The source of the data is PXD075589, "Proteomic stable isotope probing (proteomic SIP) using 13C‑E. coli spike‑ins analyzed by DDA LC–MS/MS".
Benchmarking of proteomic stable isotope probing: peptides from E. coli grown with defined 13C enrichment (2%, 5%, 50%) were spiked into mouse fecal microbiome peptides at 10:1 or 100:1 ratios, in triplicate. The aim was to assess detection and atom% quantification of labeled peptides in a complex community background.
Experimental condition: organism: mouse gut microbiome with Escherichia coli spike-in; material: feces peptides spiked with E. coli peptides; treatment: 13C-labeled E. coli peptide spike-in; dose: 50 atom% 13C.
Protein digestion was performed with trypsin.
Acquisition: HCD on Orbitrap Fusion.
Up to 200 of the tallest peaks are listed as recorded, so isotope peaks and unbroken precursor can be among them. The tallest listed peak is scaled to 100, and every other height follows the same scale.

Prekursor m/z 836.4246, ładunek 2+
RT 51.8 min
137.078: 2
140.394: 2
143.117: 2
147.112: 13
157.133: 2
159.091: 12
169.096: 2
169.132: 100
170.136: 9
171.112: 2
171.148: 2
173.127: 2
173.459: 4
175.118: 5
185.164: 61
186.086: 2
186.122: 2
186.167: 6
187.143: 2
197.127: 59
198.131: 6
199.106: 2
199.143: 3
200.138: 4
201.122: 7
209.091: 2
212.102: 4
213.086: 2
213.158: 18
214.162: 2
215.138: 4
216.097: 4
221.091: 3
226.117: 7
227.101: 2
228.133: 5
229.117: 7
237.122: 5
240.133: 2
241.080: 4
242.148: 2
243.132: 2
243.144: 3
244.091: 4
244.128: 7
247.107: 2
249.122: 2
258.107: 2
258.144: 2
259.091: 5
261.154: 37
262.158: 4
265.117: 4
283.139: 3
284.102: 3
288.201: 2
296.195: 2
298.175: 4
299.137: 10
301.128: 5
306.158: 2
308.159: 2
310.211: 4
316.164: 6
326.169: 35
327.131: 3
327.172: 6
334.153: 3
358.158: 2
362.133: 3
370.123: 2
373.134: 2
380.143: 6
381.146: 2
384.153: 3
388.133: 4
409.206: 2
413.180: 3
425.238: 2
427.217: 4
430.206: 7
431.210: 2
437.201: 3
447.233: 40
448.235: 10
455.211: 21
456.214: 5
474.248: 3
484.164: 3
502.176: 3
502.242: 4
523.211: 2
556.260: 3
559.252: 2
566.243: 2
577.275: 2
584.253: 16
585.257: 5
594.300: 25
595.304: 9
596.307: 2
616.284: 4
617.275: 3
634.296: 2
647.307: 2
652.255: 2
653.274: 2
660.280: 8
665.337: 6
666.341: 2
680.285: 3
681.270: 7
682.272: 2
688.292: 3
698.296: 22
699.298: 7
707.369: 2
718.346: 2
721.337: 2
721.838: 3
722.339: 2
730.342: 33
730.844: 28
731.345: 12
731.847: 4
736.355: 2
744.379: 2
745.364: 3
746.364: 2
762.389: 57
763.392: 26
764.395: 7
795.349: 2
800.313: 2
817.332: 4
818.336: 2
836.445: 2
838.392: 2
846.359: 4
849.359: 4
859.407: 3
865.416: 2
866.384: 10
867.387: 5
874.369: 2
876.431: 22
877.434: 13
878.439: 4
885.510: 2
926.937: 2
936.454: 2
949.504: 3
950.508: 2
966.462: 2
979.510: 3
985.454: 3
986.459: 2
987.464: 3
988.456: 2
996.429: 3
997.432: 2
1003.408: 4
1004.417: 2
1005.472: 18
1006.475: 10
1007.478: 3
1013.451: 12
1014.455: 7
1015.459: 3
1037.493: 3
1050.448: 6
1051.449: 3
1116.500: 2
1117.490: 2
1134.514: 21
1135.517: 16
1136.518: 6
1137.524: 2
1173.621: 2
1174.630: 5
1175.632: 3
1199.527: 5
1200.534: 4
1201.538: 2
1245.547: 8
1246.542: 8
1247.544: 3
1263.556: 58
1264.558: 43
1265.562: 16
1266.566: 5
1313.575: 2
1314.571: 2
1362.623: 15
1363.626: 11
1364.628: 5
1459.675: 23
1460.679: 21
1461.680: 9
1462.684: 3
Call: VIPVEEENPAFWNK, 0.99
Mods: none; Molecular formula: C78H114N18O23; Theoretical neutral mass: 1670.8304 Da; Error: +2.5 ppm; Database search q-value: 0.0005; Termini: one end was not made by the enzyme
Labelled peaks:
147.112	y1
159.091	immonium W
169.096	int(PA)
169.132	int(PV-CO)
170.136	int(PV-CO)+i
185.164	a2
186.167	a2+i
197.127	int(PV)
198.131	int(PV)+i
201.122	int(VE-CO)
212.102	int(NP)
213.158	b2
214.162	b2+i
216.097	int(EN-CO)
229.117	int(VE)
241.080	int(EE-H2O)
243.144	y2-H2O
244.091	int(EN)
244.128	y2-NH3
259.091	int(EE)
261.154	y2
262.158	y2+i
283.139	int(NPA)
301.128	int(WN)
306.158	int(FW-CO)
308.159	int(PVE-H2O)
310.211	b3
316.164	int(PAF)
326.169	int(PVE)
327.172	int(PVE)+i
334.153	int(FW)
358.158	int(VEE)
370.123	int(EEE-H2O)
373.134	int(EEN)
388.133	int(EEE)
430.206	y3-NH3
431.210	y3-NH3+i
447.233	y3
448.235	y3+i
455.211	int(PVEE)
456.214	int(PVEE)+i
502.176	int(EEEN)
502.242	int(PAFW)
559.252	y9-NH3^2
577.275	y4-NH3
584.253	int(PVEEE)
585.257	int(PVEEE)+i
594.300	y4
595.304	y4+i
596.307	y4+2i
616.284	int(PAFWN)
665.337	y5
666.341	y5+i
698.296	int(PVEEEN)
699.298	int(PVEEEN)+i
721.337	y12-H2O^2
721.838	y12-H2O^2+i
722.339	y12-H2O^2+2i
730.342	y12^2
730.844	y12^2+i
731.345	y12^2+2i
731.847	y12^2+3i
745.364	y6-NH3
746.364	y6-NH3+i
762.389	y6
763.392	y6+i
764.395	y6+2i
859.407	y7-NH3
876.431	y7
877.434	y7+i
878.439	y7+2i
987.464	y8-H2O
988.456	y8-NH3
1005.472	y8
1006.475	y8+i
1007.478	y8+2i
1116.500	y9-H2O
1117.490	y9-NH3
1134.514	y9
1135.517	y9+i
1136.518	y9+2i
1137.524	y9+3i
1245.547	y10-H2O
1246.542	y10-H2O+i
1247.544	y10-H2O+2i
1263.556	y10
1264.558	y10+i
1265.562	y10+2i
1266.566	y10+3i
1362.623	y11
1363.626	y11+i
1364.628	y11+2i
1459.675	y12
1460.679	y12+i
1461.680	y12+2i
1462.684	y12+3i